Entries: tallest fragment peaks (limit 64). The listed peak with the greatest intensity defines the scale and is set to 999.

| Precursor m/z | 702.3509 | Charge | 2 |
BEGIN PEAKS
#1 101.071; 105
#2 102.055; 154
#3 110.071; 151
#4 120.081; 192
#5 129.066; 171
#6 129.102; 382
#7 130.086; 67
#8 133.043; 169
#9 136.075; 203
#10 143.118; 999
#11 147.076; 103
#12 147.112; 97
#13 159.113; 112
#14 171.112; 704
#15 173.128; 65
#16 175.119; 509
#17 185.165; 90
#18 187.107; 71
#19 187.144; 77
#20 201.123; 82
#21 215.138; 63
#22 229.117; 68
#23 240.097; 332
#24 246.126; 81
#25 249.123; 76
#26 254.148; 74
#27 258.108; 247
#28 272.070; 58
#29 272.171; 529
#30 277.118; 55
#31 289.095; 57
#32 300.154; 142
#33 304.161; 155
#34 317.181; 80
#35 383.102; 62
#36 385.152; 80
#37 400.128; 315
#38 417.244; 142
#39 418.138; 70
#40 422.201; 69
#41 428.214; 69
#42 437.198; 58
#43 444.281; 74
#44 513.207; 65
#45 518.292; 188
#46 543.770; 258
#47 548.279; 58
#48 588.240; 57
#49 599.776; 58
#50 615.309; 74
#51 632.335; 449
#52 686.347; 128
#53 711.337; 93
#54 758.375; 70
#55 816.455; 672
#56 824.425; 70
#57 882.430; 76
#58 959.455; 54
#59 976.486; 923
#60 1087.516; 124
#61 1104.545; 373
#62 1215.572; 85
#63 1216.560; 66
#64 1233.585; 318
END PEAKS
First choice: AVEQC(cam)IANTLER 0.99
Mods: carbamidomethylation on C5
Molecular formula: C57H98N18O21S
Calculated monoisotopic mass: 1402.6875 Da
Explained intensity: 70%
What each peak is: 101.071 imm Q; 102.055 imm E; 133.043 imm C(cam); 143.118 a2; 171.112 b2; 175.119 y1; 187.144 int(TL-CO); 201.123 int(VE-CO); 215.138 int(TL); 229.117 int(VE); 240.097 int(EQ-H2O); 258.108 int(EQ); 289.095 int(QC(cam)); 300.154 b3; 304.161 y2; 400.128 int(EQC(cam)-H2O); 417.244 y3; 418.138 int(EQC(cam)); 428.214 b4; 518.292 y4; 543.770 y9-H2O++; 588.240 b5; 615.309 y5-NH3; 632.335 y5; 686.347 y6-NH3; 816.455 y7; 959.455 y8-NH3; 976.486 y8; 1087.516 y9-NH3; 1104.545 y9; 1215.572 y10-H2O; 1216.560 y10-NH3; 1233.585 y10

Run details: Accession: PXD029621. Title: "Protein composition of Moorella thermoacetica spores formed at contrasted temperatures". Organism(s): Moorella thermoacetica ATCC 39073. The study asks how sporulation temperature affects the structure and protein composition of Moorella thermoacetica spores. Spores were produced at the optimal (55 °C) or low-limit (45 °C) temperature, and total spore protein extracts were compared by label-free shotgun proteomics on three biological replicates per temperature. The sample: strain: ATCC 39073; material: spores; treatment: sporulation at 55 °C; medium: meat liver agar; extract: total spore protein extract. Proteins were proteolysed with trypsin. Setup: Exactive Plus, HCD.